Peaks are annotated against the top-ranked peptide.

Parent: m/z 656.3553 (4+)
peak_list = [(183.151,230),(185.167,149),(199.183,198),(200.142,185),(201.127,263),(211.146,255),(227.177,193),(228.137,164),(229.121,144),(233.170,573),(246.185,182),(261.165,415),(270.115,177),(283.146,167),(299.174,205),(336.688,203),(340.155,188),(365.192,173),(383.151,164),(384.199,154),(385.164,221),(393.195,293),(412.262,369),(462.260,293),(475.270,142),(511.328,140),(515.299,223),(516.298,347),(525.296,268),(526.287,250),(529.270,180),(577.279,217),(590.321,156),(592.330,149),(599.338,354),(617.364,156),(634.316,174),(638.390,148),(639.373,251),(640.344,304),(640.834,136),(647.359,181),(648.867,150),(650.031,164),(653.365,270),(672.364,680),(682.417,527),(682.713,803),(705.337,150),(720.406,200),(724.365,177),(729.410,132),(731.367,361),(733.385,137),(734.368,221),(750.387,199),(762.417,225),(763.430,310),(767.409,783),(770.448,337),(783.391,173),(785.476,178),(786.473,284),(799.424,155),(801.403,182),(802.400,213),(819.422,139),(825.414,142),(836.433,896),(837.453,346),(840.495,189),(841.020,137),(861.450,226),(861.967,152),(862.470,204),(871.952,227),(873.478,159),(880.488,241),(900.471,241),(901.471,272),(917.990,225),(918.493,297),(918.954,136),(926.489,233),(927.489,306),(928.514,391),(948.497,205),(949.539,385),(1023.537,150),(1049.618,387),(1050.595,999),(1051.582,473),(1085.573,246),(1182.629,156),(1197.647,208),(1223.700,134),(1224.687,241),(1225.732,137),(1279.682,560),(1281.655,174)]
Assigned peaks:
246.19 → y2+ +VK
462.26 → y4+ +SE
577.28 → y5+ +N[Deamidated]
724.37 → y6+ +F
825.41 → y7+ +T
1085.57 → y9+ +FI
1182.63 → y10+ +P
1279.68 → y11+ +P
640.34 → y11++
836.43 → y15++
871.95 → y16++ +A
525.30 → b5+
653.37 → b6+ +Q
767.41 → b7+ +N
384.20 → b7++
880.49 → b8+ +L
672.36 → b13++
1023.54 → b19++
682.71 → b19+++
750.39 → b7-NH3+
862.47 → b8-H2O+
299.17 → int(NLA)
393.20 → int(PGTH)
Plausible peptides:
- KPADLQNLAPGTHPPFITFN[Deamidated]SEVK | confident
Formula: C120H184N30O36 | Calculated mass: 2621.3490 Da | Error: +16.4 ppm | Intensity explained: 29% | Bonds covered: 13 of 23 | From protein: Chloride intracellular channel protein 4 (CLIC4, Q9Y696) | Position in protein: 62-85 | Protein's organism: Homo sapiens

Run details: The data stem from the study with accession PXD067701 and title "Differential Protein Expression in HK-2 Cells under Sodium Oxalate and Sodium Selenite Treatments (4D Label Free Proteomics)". Material from Homo sapiens was analysed. Sample details: strain: HK-2; material: cells; treatment: sodium oxalate. The enzyme used for digestion was trypsin. Instrument: Q Exactive, HCD.